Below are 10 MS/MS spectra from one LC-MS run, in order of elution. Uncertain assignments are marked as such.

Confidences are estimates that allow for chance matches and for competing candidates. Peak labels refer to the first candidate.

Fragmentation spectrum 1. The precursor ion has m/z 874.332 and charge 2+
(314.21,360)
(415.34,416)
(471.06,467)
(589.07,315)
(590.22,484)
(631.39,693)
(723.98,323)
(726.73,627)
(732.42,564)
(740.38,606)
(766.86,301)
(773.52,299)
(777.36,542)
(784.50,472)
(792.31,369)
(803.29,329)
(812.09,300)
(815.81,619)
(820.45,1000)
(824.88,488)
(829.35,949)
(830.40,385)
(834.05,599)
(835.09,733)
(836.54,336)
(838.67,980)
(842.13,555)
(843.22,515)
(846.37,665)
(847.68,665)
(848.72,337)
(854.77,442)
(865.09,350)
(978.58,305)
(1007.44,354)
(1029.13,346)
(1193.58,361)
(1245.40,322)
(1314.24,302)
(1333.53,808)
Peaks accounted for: b3 = 314.21 | b4 = 415.34 | y6 = 740.38 | b7 = 846.37 | parent-H2O²⁺ = 865.09 | b8 = 1007.44 | y9 = 1245.40
Possible peptides:
1) TPDTSTY[+79.9663]C[+58.0055]YETAEK via the M+1 peak | speculative
2) TPDTST[+79.9663]YC[+58.0055]YETAEK via the M+1 peak | speculative
Too few site-determining ions to place the modification firmly.
Neutral mass: 1746.649 Da (M+1 peak)

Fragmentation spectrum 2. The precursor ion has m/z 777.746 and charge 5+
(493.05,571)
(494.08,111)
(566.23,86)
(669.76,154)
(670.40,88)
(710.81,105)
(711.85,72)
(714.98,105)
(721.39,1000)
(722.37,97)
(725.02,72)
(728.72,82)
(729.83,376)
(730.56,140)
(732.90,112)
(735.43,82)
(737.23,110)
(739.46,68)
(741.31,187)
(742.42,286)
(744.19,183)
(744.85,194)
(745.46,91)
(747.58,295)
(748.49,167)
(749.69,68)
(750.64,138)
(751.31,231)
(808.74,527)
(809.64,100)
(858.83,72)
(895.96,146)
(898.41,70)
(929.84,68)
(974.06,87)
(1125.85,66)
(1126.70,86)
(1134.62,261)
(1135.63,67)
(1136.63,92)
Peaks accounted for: b11²⁺ = 566.23 | y6 = 747.58 | y6 M+1 = 748.49 | y14²⁺ = 808.74 | b16²⁺ = 898.41 | y15²⁺ = 929.84 | b19²⁺ = 1134.62
Possible peptides:
1) SSEPVREDSSGM[Oxidation]HHENQTY[Phospho]PPYSPQAQPQPIHR via the M+2 peak | speculative
2) SSEPVREDSSGM[Oxidation]HHENQTYPPYS[Phospho]PQAQPQPIHR via the M+2 peak | speculative
Too few site-determining ions to place the modification firmly.
Neutral mass: 3883.694 Da (M+2 peak)

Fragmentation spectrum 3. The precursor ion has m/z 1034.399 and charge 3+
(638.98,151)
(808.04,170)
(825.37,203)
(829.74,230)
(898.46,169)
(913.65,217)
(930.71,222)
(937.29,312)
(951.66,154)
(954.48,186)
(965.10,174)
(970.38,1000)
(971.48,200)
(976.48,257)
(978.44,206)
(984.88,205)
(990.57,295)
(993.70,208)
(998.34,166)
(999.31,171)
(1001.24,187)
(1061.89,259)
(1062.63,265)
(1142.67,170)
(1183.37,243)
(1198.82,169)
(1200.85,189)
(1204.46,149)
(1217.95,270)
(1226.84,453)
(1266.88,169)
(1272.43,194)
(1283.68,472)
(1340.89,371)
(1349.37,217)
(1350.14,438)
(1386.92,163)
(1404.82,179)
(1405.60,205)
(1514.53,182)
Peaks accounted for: b15²⁺ or y8 = 913.65 | y19²⁺ = 1061.89 | y20²⁺ = 1183.37 | y11 = 1204.46 | y21²⁺ = 1226.84 | y22²⁺ = 1283.68 | y23²⁺ = 1349.37
Possible peptides:
1) SSTQMNSY[Phospho]SDSGY[Phospho]QEAGSFHNSQNVSK via the M+1 peak | speculative
2) SSTQMNSY[Phospho]S[Phospho]DSGYQEAGSFHNSQNVSK via the M+1 peak | speculative
Too few site-determining ions to place the modification firmly.
Neutral mass: 3100.175 Da (M+1 peak)

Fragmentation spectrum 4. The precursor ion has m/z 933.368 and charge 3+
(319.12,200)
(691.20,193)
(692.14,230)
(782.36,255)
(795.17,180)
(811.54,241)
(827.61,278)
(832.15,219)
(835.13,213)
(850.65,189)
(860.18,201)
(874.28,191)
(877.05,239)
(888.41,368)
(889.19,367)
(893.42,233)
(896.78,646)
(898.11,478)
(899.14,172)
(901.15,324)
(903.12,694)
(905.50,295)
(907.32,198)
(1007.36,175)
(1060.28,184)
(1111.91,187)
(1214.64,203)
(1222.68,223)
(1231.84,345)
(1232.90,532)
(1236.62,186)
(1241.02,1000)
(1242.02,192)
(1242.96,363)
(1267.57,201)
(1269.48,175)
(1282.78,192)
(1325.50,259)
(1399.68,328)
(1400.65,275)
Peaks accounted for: y2 = 319.12 | b10 = 827.61 | b21²⁺ = 896.78 | b24-H2O²⁺ = 1060.28 | b27-H2O²⁺ = 1231.84 | y10 = 1236.62 | b17-H2O = 1282.78 | y11 = 1399.68 | y11 M+1 = 1400.65
Possible peptides:
1) QGGAGPSQGSGGGTGGSVYTEDNDDDLY[Phospho]G | tentative
Neutral mass: 2797.082 Da

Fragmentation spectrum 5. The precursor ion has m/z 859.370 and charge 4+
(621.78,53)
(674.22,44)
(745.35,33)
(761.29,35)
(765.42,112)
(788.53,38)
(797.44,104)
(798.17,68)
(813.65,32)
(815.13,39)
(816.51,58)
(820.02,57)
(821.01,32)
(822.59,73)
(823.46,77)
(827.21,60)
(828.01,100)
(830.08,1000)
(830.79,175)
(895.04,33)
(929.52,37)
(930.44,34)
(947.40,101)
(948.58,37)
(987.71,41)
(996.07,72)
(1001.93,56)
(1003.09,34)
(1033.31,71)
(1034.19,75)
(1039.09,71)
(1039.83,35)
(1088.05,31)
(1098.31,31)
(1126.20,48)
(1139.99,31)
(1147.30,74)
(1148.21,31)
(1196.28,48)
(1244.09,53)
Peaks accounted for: b7 = 674.22 | b8 = 745.35 | y19³⁺ = 765.42 | y20³⁺ = 797.44 | y21³⁺ = 830.08 | b10 = 947.40 | b10 M+1 = 948.58 | y21²⁺ = 1244.09
Possible peptides:
1) STLGDAEASDPPPPY[Phospho]SDFHPNNQESTLSHSR via the M+1 peak | speculative
2) STLGDAEASDPPPPY[Phospho]SDFHPNN[Deamidated]QESTLSHSR | speculative
3) STLGDAEASDPPPPY[Phospho]SDFHPN[Deamidated]NQESTLSHSR | speculative
4) STLGDAEASDPPPPY[Phospho]SDFHPNNQ[Deamidated]ESTLSHSR | speculative
Deamidation and a 13C precursor both add about 1 Da.
Neutral mass: 3433.451 Da (M+1 peak)

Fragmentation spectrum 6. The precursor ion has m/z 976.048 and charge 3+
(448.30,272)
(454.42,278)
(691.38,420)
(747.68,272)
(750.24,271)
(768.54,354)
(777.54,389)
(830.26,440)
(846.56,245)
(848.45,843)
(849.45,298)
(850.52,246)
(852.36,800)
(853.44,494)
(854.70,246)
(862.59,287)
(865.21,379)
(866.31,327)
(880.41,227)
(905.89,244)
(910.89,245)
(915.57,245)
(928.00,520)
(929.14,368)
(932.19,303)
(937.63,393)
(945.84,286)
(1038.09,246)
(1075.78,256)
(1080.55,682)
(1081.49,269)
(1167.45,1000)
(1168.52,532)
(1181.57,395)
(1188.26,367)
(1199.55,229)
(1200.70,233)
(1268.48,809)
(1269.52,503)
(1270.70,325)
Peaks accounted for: y4 = 448.30 | b4-H3PO4 = 454.42 | y5 = 691.38 | b6 = 777.54 | b13²⁺ = 830.26 | b7 = 848.45 | b7 M+1 = 849.45 | y6 = 852.36 | y6 M+1 = 853.44 | b14²⁺ = 880.41 | y14²⁺ = 945.84 | b17²⁺ = 1038.09 | y17²⁺ = 1075.78 | y8 = 1080.55 | y8 M+1 = 1081.49 | y9 = 1167.45 | y9 M+1 = 1168.52 | b10-H2O = 1181.57 | y19²⁺ = 1188.26 | b10 = 1199.55 | y10 = 1268.48 | y10 M+1 = 1269.52
Possible peptides:
1) ITRT[+79.9663]PQASTYSY[+79.9663]ETSDLC[+58.0055]Y[+79.9663]TAEK | speculative
2) ITRT[+79.9663]PQASTY[+79.9663]SYETSDLC[+58.0055]Y[+79.9663]TAEK | speculative
3) ITRT[+79.9663]PQASTYS[+79.9663]YETSDLC[+58.0055]Y[+79.9663]TAEK | speculative
4) IT[+79.9663]RTPQASTYSY[+79.9663]ETSDLC[+58.0055]Y[+79.9663]TAEK | speculative
Too few site-determining ions to place the modification firmly.
Neutral mass: 2925.122 Da

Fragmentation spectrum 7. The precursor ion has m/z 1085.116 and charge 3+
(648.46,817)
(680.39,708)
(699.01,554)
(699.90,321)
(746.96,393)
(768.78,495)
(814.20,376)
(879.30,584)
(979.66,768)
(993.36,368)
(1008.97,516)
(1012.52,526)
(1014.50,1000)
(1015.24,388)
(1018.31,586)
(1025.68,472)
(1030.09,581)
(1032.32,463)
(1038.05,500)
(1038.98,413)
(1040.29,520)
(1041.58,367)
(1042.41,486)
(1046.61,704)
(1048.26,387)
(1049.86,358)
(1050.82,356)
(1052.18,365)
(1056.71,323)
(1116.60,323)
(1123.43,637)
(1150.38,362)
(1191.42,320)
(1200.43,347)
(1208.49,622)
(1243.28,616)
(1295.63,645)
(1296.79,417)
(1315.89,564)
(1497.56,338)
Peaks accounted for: y5 = 680.39 | y16²⁺ = 879.30 | b18-H3PO4²⁺ or b17²⁺ = 979.66 | b11-H3PO4 = 1042.41 | y21²⁺ = 1208.49 | y12 = 1295.63 | y12 M+1 = 1296.79
Possible peptides:
1) VS[Phospho]PSSTEADGELY[Phospho]VFN[Deamidated]TPSGTSSVETQM[Oxidation]R | speculative
2) VS[Phospho]PSSTEADGELY[Phospho]VFNTPSGTSSVETQM[Oxidation]R via the M+1 peak | speculative
3) VSPSS[Phospho]TEADGELY[Phospho]VFNTPSGTSSVETQM[Oxidation]R via the M+1 peak | speculative
4) VSPS[Phospho]STEADGELY[Phospho]VFNTPSGTSSVETQM[Oxidation]R via the M+1 peak | speculative
Neutral mass: 3252.326 Da

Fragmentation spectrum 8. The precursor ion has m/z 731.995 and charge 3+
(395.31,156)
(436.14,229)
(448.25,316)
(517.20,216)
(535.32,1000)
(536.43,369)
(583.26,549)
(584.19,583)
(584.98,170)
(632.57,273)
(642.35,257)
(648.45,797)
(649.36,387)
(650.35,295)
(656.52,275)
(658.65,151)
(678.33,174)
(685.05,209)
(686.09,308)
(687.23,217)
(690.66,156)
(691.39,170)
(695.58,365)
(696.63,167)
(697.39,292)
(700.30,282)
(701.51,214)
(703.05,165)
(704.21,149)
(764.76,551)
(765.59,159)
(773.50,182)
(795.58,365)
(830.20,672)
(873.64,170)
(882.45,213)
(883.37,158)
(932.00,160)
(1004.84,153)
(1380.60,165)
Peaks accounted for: b4 = 395.31 | y4 = 448.25 | y5-H2O = 517.20 | y5 = 535.32 | y5 M+1 = 536.43 | y6 = 648.45 | y6 M+1 = 649.36 | b12²⁺ = 656.52 | b14²⁺ = 773.50 | y7 = 795.58 | b15²⁺ = 830.20 | b16²⁺ = 873.64 | y8 = 882.45 | y18²⁺ = 1004.84 | b13-H2O = 1380.60
Possible peptides:
1) SPPLIGSESAY[Phospho]ESFLSADDK via the M+1 peak | fair
2) SPPLIGS[Phospho]ESAYESFLSADDK via the M+1 peak | speculative
3) S[Phospho]PPLIGSESAYESFLSADDK via the M+1 peak | speculative
4) SPPLIGSES[Phospho]AYESFLSADDK via the M+1 peak | speculative
Too few site-determining ions to place the modification firmly.
From protein: Microtubule-associated protein 1B (MAP1B, P46821) | Neutral mass: 2192.963 Da (M+1 peak)

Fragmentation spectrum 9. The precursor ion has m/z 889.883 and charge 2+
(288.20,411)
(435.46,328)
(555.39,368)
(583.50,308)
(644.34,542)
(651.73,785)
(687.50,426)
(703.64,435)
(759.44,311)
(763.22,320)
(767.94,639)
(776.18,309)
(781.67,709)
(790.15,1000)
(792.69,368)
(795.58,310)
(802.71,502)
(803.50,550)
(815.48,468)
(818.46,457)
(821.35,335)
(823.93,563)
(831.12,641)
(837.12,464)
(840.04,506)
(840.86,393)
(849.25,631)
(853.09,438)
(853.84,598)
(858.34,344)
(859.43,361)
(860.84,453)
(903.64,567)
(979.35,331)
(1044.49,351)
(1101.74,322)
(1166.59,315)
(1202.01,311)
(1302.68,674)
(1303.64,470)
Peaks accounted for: y2 = 288.20 | y3 = 435.46 | y10²⁺ = 651.73 | y11²⁺ = 687.50 | y12²⁺ = 767.94 | y7 = 849.25 | b8 = 1044.49 | y10 = 1302.68 | y10 M+1 = 1303.64
Possible peptides:
1) ENC[+58.0055]APLY[+79.9663]DDALFLR via the M+1 peak | tentative
Neutral mass: 1777.751 Da (M+1 peak)

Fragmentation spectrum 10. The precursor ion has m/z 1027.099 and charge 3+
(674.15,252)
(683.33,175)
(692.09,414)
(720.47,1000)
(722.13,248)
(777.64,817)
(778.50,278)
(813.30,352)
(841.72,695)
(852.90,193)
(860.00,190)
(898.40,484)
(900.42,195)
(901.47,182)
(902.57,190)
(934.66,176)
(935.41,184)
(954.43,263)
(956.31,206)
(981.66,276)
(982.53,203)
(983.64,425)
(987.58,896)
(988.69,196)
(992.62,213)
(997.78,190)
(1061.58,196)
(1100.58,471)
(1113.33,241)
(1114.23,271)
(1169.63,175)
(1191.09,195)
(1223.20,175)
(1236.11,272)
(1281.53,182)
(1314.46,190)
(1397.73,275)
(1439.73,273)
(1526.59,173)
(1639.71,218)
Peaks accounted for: y13²⁺ = 692.09 | y14²⁺ = 720.47 | y7 = 813.30 | y16²⁺ = 841.72 | y17²⁺ = 898.40 | y8 = 900.42 | y9 = 987.58 | y9 M+1 = 988.69 | b18-H3PO4²⁺ = 997.78 | y10 = 1100.58 | y21²⁺ = 1113.33 | b9 = 1169.63 | b11 = 1397.73 | y14 = 1439.73 | b12 = 1526.59 | b13 = 1639.71
Possible peptides:
1) IS[Phospho]ENSY[Phospho]SLDDLEIGPGQLSSSTFDSEK via the M+1 peak | speculative
2) ISENS[Phospho]Y[Phospho]SLDDLEIGPGQLSSSTFDSEK via the M+1 peak | speculative
3) ISENSY[Phospho]S[Phospho]LDDLEIGPGQLSSSTFDSEK via the M+1 peak | speculative
4) IS[Phospho]ENS[Phospho]YSLDDLEIGPGQLSSSTFDSEK via the M+1 peak | speculative
Too few site-determining ions to place the modification firmly.
Neutral mass: 3078.275 Da (M+1 peak)

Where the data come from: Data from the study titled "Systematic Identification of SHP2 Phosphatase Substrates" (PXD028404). The biological source of the sample is Homo sapiens. EGF-stimulated HEK293 cells; tryptic digestion; phosphopeptides enriched by PolyMAC after immunoprecipitation, or by PT66 pY antibody plus PolyMAC for global analysis; LC-MS/MS on LTQ Orbitrap Velos; Proteome Discoverer 2.2. Conditions of this sample: strain: HEK293 SHP2 knockout; material: cells; genotype: SHP2 C459S/D425A substrate-trapping mutant; treatment: EGF; extract: SHP2 substrate-trap immunoprecipitation, PolyMAC phosphopeptide enrichment. Proteins were subjected to digestion with trypsin. How were the spectra acquired? On LTQ Orbitrap Velos, using CID. Fragment m/z values are accurate only to about 0.5.